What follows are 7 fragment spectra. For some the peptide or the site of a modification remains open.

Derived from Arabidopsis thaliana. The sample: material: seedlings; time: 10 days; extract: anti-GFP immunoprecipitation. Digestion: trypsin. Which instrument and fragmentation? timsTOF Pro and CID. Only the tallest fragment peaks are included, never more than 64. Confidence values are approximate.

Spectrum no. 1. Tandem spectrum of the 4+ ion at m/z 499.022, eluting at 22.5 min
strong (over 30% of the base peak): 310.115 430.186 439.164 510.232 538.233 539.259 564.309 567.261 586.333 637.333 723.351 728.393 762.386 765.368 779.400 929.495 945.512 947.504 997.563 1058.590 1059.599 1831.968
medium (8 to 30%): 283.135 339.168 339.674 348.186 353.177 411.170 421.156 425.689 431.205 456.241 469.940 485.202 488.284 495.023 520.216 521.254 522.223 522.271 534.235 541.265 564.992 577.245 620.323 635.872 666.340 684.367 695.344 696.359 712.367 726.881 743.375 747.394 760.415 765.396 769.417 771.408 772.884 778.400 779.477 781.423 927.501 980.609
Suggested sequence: VKEGDH[Carbamidomethyl]VIIGQC[Carbamidomethyl]RPLSK [0.15]; or VK[Carbamidomethyl]EGDHVIIGQC[Carbamidomethyl]RPLSK [0.10]
The site of the modification is ambiguous.
Precursor neutral mass: 1992.059 Da
Matched peaks under the best match: b6-H2O++ = 353.177 | y10++ = 586.333 | y11++ = 635.872 | b6 = 723.351 | y6-NH3 = 743.375 | y6 = 760.415 | y13-H2O++ = 781.423 | y8-H2O = 927.501 | y8 = 945.512 | y16++ = 947.504 | y9 = 1058.590 | y9 iso1 = 1059.599

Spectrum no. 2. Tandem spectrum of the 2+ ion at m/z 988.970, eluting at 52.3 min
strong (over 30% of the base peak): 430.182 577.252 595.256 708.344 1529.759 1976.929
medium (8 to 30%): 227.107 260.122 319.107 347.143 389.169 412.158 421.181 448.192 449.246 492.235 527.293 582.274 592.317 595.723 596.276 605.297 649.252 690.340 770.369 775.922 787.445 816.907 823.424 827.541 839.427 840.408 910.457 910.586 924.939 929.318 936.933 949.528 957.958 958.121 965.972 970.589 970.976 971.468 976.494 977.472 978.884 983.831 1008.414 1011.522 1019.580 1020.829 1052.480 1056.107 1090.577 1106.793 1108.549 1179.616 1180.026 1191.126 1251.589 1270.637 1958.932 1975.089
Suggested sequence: [Carbamidomethyl]-MASTFIGNSTSIQEMFR [0.40]
Precursor neutral mass: 1975.925 Da
Matched peaks: b3 = 347.143 | b4-H2O = 430.182 | b4 = 448.192 | STFI internal = 449.246 | b5-H2O = 577.252 | y4 = 582.274 | b5 = 595.256 | b6-H2O = 690.340 | b6 = 708.344 | y6 = 823.424 | y7 = 910.457 | y11-H2O = 1251.589 | y13 = 1529.759

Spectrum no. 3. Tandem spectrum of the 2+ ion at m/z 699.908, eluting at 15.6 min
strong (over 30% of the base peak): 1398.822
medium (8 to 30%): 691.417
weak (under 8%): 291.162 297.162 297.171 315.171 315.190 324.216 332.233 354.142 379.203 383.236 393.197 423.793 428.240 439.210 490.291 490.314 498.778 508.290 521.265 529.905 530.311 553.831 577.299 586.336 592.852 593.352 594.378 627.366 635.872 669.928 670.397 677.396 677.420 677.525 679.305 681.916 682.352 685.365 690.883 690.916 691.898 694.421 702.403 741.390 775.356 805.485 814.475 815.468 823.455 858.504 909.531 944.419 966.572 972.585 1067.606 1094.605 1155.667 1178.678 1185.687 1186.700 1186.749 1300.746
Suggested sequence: unknown
Precursor neutral mass: 1397.801 Da

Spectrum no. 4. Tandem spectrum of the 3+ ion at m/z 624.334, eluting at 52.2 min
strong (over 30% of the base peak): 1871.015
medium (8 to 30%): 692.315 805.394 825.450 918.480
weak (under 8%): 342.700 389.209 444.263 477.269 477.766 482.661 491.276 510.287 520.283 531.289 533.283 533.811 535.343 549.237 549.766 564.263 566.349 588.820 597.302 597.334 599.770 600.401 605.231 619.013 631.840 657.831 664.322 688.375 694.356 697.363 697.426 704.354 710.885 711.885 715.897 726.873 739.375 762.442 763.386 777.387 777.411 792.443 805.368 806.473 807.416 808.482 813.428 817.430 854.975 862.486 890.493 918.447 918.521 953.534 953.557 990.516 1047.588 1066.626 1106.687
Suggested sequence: [Carbamidomethyl]-ARYDEIIKEVSSYLK [0.10]; or ARYDE[Carbamidomethyl]IIKEVSSYLK [0.10]; or ARYD[Carbamidomethyl]EIIKEVSSYLK [0.10]
The site of the modification is ambiguous.
Precursor neutral mass: 1869.980 Da
Matched peaks under the best match: y8++ = 477.269 | y4 = 510.287 | y9++ = 533.811 | y5 = 597.334 | b5 = 692.315 | b6 = 805.394 | y7-H2O = 807.416 | y7 = 825.450 | b7 = 918.480 | y8 = 953.534 | y9 = 1066.626 | precursor = 1871.015

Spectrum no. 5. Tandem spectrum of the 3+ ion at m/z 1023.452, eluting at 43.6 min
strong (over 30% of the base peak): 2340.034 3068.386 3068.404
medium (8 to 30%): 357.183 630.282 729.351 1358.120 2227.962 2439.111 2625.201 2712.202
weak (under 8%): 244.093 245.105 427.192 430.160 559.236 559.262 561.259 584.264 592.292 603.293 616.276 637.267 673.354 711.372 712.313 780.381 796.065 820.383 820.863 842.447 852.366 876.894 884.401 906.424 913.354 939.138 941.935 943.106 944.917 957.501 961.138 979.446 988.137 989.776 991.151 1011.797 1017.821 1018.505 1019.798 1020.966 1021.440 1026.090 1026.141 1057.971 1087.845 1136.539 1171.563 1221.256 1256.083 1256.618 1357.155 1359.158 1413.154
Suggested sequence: DQISDAVLDAC[Carbamidomethyl]LEQDPDSKVAC[Carbamidomethyl]ETC[Carbamidomethyl]TK [0.60]
Precursor neutral mass: 3067.334 Da
Matched peaks: b2 = 244.093 | b3 = 357.183 | b4-NH3 = 427.192 | b5 = 559.236 | y10++ = 592.292 | b6 = 630.282 | b7-NH3 = 712.313 | b7 = 729.351 | b8 = 842.447 | y15++ = 884.401 | y17++ = 1020.966 | y25++ = 1413.154 | y20 = 2340.034 | y21 = 2439.111 | y23 = 2625.201 | y24 = 2712.202 | precursor = 3068.386

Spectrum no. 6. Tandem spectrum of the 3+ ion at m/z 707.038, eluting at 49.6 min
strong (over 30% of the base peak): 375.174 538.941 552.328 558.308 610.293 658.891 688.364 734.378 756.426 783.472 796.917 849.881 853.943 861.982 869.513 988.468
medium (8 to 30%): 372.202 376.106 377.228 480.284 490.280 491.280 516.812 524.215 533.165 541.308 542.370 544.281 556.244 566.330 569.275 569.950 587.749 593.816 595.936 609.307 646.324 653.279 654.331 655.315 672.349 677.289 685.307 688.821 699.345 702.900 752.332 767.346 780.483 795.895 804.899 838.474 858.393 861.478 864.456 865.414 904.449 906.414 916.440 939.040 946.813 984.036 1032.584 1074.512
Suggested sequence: none found
Precursor neutral mass: 2118.092 Da

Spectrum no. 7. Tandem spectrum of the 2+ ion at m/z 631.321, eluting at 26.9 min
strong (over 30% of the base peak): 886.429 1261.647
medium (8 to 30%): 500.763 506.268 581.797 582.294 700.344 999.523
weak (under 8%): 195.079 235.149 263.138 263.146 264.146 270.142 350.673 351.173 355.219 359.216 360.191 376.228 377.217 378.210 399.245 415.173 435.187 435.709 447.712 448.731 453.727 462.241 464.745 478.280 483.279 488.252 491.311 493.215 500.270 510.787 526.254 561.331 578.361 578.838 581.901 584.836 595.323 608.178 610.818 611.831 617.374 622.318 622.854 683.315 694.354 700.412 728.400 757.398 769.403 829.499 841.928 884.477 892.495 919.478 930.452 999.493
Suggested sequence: VYLWH[Carbamidomethyl]ETTR [0.75]
Precursor neutral mass: 1260.627 Da
Matched peaks: a2 = 235.149 | b2 = 263.138 | y5++ = 350.673 | y3-NH3 = 360.191 | b3 = 376.228 | y3 = 377.217 | y4-H2O = 488.252 | y4 = 506.268 | y8++ = 581.797 | y8++ iso1 = 582.294 | precursor-H2O++ = 622.318 | y5-NH3 = 683.315 | y5 = 700.344 | y6 = 886.429 | y7 = 999.493 | precursor = 1261.647